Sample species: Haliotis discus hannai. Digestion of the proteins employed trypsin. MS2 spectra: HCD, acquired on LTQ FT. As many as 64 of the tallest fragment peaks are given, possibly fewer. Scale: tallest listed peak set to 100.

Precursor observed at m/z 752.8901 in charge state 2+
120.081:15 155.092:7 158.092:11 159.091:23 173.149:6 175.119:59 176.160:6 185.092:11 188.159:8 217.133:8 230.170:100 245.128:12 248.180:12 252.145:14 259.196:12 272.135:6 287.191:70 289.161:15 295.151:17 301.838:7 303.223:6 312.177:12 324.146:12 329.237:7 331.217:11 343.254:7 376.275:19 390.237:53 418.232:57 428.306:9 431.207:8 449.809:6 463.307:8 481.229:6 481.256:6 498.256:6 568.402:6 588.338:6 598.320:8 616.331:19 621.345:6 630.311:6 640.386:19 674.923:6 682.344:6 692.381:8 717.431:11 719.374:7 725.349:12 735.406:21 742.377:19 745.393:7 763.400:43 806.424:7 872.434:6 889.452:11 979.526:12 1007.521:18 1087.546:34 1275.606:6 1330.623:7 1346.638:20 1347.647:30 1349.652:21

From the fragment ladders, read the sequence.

Charge 2+ and m/z 752.8901 put the neutral mass of the precursor at 1503.766 Da.

From the C-terminus, the y series, with water plus one proton (19.018) as its origin:
y1 175.119: +156.101 = R
y2 312.177: +137.058 = H
y3 498.256: +186.079 = W
y5 742.377: +244.121 = possibly F + P, or L/I + M (order not shown)
y6 889.452: +147.075 = F
y8 1087.546: +198.094 = possibly P + T (order not shown)
Gap from the last y ion to MH+: 417.23 = possibly G + M, or S + T, after taking off the terminal +229.16 (order not shown)

b series (read from the N-terminus; start 1.007, a proton):
b1 287.191: +286.184 = G with the terminal +229.16
b2 418.232: +131.041 = M
b4 616.331: +198.099 = possibly P + T (order not shown)
b5 763.400: +147.069 = F
b7 1007.521: +244.121 = possibly F + P, or L/I + M (order not shown)
Going from the last b ion to the whole peptide (MH+ minus water): 479.24 = a gap, not read here

Putting the steps together: [TMT6plex]-GM[gap 198.099]F[gap 244.121]WHR. This is not a full sequence.

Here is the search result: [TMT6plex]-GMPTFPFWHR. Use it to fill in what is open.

Gap 198.099 -> PT (198.100)
Gap 244.121 -> PF (244.121)
Whole peptide: calculated 1503.765 Da, measured 1503.766.

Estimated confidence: 99%
Fragment matches: y1 175.119, y2 312.177, y3 498.256, y5 742.377, y6 889.452, y8 1087.546, b1 287.191, b2 418.232, b4 616.331, b5 763.400, b7 1007.521, y1-NH3 158.092, y2-NH3 295.151, y3-NH3 481.229, y5-NH3 725.349, b4-H2O 598.320, b5-H2O 745.393, a1 259.196, a2 390.237, a4 588.338, a5 735.406, a7 979.526, int. FP-CO 217.133, int. FP 245.128, int. WH 324.146, int. PFW 431.207, imm. F 120.081, imm. W 159.091, cleaved tag 230.170